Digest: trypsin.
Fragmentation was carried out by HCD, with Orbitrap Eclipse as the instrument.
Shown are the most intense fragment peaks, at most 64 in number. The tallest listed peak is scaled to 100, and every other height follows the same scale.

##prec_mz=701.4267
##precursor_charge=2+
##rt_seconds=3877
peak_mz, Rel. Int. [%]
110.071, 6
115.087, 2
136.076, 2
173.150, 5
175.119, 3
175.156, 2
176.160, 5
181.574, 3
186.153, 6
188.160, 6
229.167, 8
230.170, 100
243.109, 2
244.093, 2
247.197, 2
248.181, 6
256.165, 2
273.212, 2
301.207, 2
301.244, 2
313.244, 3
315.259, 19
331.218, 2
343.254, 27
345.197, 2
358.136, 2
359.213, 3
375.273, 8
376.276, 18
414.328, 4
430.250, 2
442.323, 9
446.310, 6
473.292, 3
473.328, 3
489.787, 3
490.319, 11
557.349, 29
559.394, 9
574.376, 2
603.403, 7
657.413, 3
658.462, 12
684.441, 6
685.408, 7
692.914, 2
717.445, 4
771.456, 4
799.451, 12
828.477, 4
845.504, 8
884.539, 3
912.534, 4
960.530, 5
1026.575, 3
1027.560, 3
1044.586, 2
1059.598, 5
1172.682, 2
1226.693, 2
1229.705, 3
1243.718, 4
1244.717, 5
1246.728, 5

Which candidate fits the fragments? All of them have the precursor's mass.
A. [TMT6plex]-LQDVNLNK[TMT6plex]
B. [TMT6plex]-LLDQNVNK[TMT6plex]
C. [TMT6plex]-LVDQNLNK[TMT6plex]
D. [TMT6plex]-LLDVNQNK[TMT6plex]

C ([TMT6plex]-LVDQNLNK[TMT6plex]).

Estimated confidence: 99%
Peak labels:
ion	m/z
y1	376.28
y2	490.32
y3	603.40
y4	717.45
y5	845.50
y6	960.53
y7	1059.60
b1	343.25
b2	442.32
b3	557.35
b4	685.41
b5	799.45
b6	912.53
b7	1026.58
y2-NH3	473.29
y5-NH3	828.48
a1	315.26
a2	414.33
a4	657.41
a5	771.46
a6	884.54
p-NH3^2	692.91
int(QN)	243.11
int(DQ)	244.09
int(DQN)	358.14
intact tag	230.17